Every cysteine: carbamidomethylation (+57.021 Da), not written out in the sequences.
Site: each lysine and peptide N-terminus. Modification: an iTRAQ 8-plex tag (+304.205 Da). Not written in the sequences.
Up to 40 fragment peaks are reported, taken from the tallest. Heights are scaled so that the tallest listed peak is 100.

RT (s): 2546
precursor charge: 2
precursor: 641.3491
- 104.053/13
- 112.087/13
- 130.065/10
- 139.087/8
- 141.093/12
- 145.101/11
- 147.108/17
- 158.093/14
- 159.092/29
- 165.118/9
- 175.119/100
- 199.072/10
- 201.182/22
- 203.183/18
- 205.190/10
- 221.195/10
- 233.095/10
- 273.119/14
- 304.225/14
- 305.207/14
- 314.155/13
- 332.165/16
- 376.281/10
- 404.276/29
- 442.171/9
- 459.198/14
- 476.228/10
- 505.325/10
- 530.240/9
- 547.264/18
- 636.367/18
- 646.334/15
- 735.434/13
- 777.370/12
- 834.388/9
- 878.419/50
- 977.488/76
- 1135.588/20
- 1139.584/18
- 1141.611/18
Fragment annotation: y1 = 175.119 | y3 = 476.228 | y4 = 547.264 | y5 = 646.334 | y6 = 777.370 | y7 = 878.419 | b1 = 404.276 | b2 = 505.325 | b3 = 636.367 | b4 = 735.434 | y1-NH3 = 158.093 | y2-NH3 = 273.119 | y3-NH3 = 459.198 | y4-NH3 = 530.240 | a1 = 376.281 | internal-TM = 233.095 | internal-TMV-H2O = 314.155 | internal-TMV = 332.165 | M immonium = 104.053 | R-NH3 immonium = 112.087 | W immonium = 159.092
Matches: {"VTMVAWDR": 0.99}
Modifications: only the fixed ones | Calculated monoisotopic mass: 1280.6854 Da | Mass error: -1.4 ppm | Matched intensity: 58% | Backbone bonds with an ion: 6 of 7 | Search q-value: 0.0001 | Precursor neutral mass: 1280.684 Da | Order not fixed by the main ion series: W6-D7

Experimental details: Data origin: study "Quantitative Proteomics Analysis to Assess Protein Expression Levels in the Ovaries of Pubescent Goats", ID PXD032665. Organism of origin: Capra hircus. Experimental condition: strain: Anhui white goat; material: ovary; itraq mix: prepubertal and pubertal ovaries. The proteins underwent trypsin digestion. Spectra from Q Exactive HF.